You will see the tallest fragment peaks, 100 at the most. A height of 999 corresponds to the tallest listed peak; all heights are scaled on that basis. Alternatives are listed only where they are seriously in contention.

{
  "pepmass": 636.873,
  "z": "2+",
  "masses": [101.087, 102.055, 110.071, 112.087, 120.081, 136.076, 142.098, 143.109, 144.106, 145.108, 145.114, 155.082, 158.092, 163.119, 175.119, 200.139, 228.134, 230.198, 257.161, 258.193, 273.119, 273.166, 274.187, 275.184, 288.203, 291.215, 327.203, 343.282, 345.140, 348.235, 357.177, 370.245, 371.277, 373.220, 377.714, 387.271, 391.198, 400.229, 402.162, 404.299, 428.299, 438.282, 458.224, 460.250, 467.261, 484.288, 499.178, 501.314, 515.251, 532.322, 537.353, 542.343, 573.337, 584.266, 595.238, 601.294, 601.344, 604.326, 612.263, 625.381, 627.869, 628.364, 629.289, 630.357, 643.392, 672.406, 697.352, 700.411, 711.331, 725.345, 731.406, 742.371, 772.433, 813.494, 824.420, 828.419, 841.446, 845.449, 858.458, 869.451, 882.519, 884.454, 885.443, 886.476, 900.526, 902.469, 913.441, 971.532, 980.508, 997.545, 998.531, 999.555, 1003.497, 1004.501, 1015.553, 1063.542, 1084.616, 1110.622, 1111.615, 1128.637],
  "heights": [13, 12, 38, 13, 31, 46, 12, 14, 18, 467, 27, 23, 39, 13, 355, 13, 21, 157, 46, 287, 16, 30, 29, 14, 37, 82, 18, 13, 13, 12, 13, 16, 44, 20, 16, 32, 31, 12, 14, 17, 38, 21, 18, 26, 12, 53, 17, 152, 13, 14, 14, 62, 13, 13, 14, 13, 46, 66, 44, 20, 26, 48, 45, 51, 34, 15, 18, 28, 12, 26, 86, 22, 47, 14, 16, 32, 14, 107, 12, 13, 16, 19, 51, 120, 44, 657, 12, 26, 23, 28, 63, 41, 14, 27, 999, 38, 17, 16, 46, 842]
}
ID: [iTRAQ4plex]-IIGNTENLVR
Certainty: 99%
Modifications: an iTRAQ 4-plex tag on the N-terminus; Formula: C52[13C]3H97N16[15N]O17; Theoretical neutral mass: 1271.7319 Da; Intensity explained: 67%; Bond coverage: 9 of 9; Protein match: Phosphoserine aminotransferase (Psat1, Q99K85); Residues: 52-61; Protein's organism: Mus musculus
Identified fragments:
y9	1015.553
y8	902.469
intact tag	145.108
y1	175.119
b1	258.193
a1	230.198
y4	501.314
b7	886.476
y7	845.449
y6	731.406
y9-NH3	998.531
b4	542.343
y4-NH3	484.288
y8-NH3	885.443
y5	630.357
precursor-NH3^2	628.364
b6	772.433
y2-NH3	257.161
b2	371.277
b8	999.555
y1-NH3	158.092
b3	428.299
b5	643.392
y7-NH3	828.419
y3	387.271
y2	274.187
y9-H2O	997.545
precursor-H2O^2	627.869
NL internal	228.134
b5-H2O	625.381
y8-H2O	884.454
NLV internal	327.203
TENL internal	458.224
y3-NH3	370.245
GNT internal	273.119
GNTE internal	402.162
b7-NH3	869.451
NL-CO internal	200.139
NTE internal	345.140
a2	343.282
imm(R-NH3)	112.087
ENL internal	357.177
imm(E)	102.055

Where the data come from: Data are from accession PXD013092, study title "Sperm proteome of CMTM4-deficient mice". Sample organism: Mus musculus. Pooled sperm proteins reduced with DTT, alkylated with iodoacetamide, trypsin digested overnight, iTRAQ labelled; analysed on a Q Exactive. The sample: material: sperm; itraq mix: Cmtm4 knockout and wild type. The peptides result from digestion with trypsin. The experiment used Q Exactive as its mass spectrometer.